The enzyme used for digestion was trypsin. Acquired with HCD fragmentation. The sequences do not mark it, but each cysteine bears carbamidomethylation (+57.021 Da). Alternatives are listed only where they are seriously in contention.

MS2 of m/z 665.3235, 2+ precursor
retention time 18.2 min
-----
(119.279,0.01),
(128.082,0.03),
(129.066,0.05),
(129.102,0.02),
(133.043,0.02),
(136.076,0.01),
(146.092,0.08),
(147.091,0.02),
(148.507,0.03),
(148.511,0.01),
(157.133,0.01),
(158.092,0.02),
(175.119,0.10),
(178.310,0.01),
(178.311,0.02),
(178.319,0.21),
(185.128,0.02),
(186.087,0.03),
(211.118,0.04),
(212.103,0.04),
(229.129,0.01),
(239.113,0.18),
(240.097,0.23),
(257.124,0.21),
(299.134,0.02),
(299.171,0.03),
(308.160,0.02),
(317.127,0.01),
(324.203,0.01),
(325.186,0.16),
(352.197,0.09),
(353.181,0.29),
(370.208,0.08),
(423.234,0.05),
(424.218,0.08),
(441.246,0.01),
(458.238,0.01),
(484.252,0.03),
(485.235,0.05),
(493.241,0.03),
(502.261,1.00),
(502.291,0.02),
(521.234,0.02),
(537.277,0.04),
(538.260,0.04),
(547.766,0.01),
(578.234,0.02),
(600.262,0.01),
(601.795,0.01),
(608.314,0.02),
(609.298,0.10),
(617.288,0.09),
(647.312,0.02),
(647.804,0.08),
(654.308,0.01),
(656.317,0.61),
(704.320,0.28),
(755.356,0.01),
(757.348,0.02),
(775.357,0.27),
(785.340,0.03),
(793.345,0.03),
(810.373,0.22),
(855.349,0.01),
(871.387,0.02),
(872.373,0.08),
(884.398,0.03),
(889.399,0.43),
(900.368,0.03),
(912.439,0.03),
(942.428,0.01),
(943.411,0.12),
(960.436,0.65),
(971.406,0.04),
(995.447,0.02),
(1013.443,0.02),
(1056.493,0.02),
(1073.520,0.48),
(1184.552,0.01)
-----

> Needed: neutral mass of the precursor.
It is 1328.632 Da, since (m/z − 1.00728) × 2 gives that value.

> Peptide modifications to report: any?
No modification to report.

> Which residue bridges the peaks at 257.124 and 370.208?
That is a gap of 113.084, so it matches leucine or isoleucine (L/I) (residue mass 113.084).

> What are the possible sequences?
  QQIANASDPTER - 99%

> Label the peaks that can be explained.
internal-IA-CO 157.133, y(1)-NH3 158.092, y(1) 175.119, internal-IA 185.128, internal-AN 186.087, a(2) 229.129, b(2)-H2O 239.113, b(2)-NH3 240.097, b(2) 257.124, internal-IAN 299.171, b(3)-H2O 352.197, b(3)-NH3 353.181, b(3) 370.208, b(4)-H2O 423.234, b(4)-NH3 424.218, b(4) 441.246, y(4)-H2O 484.252, y(4)-NH3 485.235, y(4) 502.261, b(5)-H2O 537.277, b(5)-NH3 538.260, y(5)-NH3 600.262, b(6)-H2O 608.314, b(6)-NH3 609.298, y(5) 617.288, precursor-H2O^2 656.317, y(6) 704.320, y(7)-H2O 757.348, y(7) 775.357, b(8)-H2O 810.373, y(8)-H2O 871.387, y(8)-NH3 872.373, y(8) 889.399, y(9)-H2O 942.428, y(9)-NH3 943.411, y(9) 960.436, y(10)-NH3 1056.493, y(10) 1073.520, y(11)-NH3 1184.552

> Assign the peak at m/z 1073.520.
mz=1073.520; ion=y(10); description=the last 10 residues (IANASDPTER), charge 1+

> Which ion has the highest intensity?
The ion y(4) accounts for m/z 502.261: the last 4 residues (PTER), charge 1+.

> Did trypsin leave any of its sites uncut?
Zero missed sites.